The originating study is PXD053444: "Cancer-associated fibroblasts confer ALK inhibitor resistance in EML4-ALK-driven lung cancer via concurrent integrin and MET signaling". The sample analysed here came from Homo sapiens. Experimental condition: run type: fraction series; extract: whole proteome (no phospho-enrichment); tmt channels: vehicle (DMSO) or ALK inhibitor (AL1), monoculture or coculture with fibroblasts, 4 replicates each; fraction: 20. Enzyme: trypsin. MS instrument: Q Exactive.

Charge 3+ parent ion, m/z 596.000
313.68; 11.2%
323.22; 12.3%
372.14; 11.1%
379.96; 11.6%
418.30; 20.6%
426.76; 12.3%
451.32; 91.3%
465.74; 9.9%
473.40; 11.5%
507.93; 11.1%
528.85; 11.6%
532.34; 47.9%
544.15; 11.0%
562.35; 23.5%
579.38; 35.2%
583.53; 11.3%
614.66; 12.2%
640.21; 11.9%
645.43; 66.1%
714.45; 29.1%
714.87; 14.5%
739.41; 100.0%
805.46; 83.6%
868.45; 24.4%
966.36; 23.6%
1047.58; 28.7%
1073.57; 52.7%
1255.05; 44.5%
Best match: [TMTpro]-INLC[Carbamidomethyl]LEC[Carbamidomethyl]QK[TMTpro] [confident]
Mods: a TMTpro tag on the N-terminus, carbamidomethylation on C4, carbamidomethylation on C7 and a TMTpro tag on K9; Chemical formula: C64[13C]14H134N16[15N]4O22S2; Monoisotopic mass: 1784.9774 Da; Share of listed intensity explained: 62%; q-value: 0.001; From protein: Zinc finger FYVE domain-containing protein 1 (ZFYVE1, Q9HBF4); Protein positions: 97-105; Protein's organism: Homo sapiens; Precursor neutral mass: 1784.978 Da; Order taken from the database: none
Fragment assignments: 418.30 [b(1)], 451.32 [y(1)], 532.34 [b(2)], 562.35 [y(2)-NH3], 579.38 [y(2)], 645.43 [b(3)], 739.41 [y(3)], 805.46 [b(4)], 868.45 [y(4)], 1047.58 [b(6)]